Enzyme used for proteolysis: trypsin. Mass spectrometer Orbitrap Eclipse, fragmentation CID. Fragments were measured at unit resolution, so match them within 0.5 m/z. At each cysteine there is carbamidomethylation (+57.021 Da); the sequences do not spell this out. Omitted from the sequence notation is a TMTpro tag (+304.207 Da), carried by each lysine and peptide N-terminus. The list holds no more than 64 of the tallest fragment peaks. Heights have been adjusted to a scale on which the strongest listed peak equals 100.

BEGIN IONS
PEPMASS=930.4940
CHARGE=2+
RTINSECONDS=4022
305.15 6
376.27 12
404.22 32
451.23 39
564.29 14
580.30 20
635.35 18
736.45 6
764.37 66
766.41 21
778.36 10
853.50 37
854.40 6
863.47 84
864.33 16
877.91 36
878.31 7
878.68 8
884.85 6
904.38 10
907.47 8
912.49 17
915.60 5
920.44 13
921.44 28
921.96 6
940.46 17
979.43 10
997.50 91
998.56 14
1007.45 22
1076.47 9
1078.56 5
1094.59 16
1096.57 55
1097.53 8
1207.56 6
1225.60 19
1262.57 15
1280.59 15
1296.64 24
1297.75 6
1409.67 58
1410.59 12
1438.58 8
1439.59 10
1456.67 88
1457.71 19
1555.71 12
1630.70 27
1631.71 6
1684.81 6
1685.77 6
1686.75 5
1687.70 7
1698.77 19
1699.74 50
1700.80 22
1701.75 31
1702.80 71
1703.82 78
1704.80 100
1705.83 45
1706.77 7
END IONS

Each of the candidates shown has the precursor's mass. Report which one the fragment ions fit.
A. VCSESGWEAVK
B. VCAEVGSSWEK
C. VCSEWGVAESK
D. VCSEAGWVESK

Select B (VCAEVGSSWEK). Count of matched b and y ions: 6 for A, 20 for B, 6 for C and 8 for D.

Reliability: secure, 99%
Fragment matches:
451.23  y1+
580.30  y2+
766.41  y3+
853.50  y4+
940.46  y5+
997.50  y6+
1096.57  y7+
1225.60  y8+
1296.64  y9+
1456.67  y10+
404.22  b1+
564.29  b2+
635.35  b3+
764.37  b4+
863.47  b5+
920.44  b6+
1007.45  b7+
1094.59  b8+
1280.59  b9+
1409.67  b10+
1078.56  y7-H2O+
1207.56  y8-H2O+
1438.58  y10-H2O+
1439.59  y10-NH3+
1076.47  b8-H2O+
1262.57  b9-H2O+
376.27  a1+
736.45  a4+
979.43  y6-H2O+ or a7+
921.44  precursor-H2O++
854.40  y4+ 13C
864.33  b5+ 13C
998.56  y6+ 13C
1097.53  y7+ 13C
1297.75  y9+ 13C
1410.59  b10+ 13C
1457.71  y10+ 13C